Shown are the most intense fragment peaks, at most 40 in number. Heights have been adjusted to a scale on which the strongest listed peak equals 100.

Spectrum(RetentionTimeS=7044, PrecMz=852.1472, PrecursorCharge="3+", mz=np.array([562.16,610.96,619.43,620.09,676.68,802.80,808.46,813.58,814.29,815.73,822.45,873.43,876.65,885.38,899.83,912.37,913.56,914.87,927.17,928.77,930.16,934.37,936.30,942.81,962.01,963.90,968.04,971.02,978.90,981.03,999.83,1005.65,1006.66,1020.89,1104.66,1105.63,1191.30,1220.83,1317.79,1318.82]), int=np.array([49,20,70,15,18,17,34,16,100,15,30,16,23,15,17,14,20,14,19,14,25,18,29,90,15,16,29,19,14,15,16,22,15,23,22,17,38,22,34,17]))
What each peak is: 562.16 is b10 2+; 619.43 is b11 2+; 676.68 is b12 2+; 814.29 is y21 3+; 822.45 is b7-NH3; 876.65 is y7; 913.56 is b16 2+ or y16-H2O 2+; 1005.65 is y8; 1104.66 is y9; 1105.63 is y9 isotope; 1317.79 is y11; 1318.82 is y11 isotope
Call: DLRRGIQLAVDNVVEFLQANKR (confidence 90%)
Modified residues: none
Chemical formula: C111H188N36O33
Monoisotopic mass: 2553.4140 Da
Precursor mass error: +2.3 ppm
Matched intensity: 41%
Backbone bonds with an ion: 7 of 21
Taxon: Schizosaccharomyces pombe
Neutral mass: 2553.420 Da

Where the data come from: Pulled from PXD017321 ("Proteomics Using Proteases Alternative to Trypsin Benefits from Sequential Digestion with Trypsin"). The biological source of the sample is Schizosaccharomyces pombe OY26. Sample conditions: strain: oy26; material: whole cell lysate; extract: in-gel digest with AspN. Enzyme: Asp-N. Acquisition: CID on LTQ Orbitrap Elite. Expect fragment mass errors of up to 0.5 m/z.